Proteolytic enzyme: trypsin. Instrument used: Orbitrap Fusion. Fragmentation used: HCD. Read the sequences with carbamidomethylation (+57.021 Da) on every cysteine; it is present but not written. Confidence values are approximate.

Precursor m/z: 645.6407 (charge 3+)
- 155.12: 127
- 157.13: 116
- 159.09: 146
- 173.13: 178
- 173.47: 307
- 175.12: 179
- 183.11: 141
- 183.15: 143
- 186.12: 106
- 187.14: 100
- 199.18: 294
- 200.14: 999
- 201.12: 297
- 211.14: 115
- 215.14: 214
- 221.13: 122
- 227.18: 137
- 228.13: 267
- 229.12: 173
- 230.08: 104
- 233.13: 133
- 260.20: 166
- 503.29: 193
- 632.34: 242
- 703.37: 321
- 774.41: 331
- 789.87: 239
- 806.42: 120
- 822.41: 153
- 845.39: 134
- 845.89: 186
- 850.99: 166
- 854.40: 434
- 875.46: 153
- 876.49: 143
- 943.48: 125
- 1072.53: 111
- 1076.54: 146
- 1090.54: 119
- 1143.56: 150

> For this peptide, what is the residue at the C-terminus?
Lysine, i.e. K.

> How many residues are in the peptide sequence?
Number of residues: 16.

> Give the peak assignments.
200.14 -> a2 | 854.40 -> y14++ | 228.13 -> b2 | 789.87 -> y13++ | 260.20 -> y2 | 1143.56 -> y9 | 159.09 -> Imm-W | 943.48 -> y7 | 806.42 -> y6 | 1072.53 -> y8 | 187.14 -> y3++

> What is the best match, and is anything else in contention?
NIESANYAEHWCSLLK
Match confidence: 99%
Other contenders: none found

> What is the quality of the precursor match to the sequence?
Referenced to the computed m/z of 645.6404, the error is +0.5 ppm.

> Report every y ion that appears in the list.
y2, y3, y6, y7, y8, y9, y13 and y14.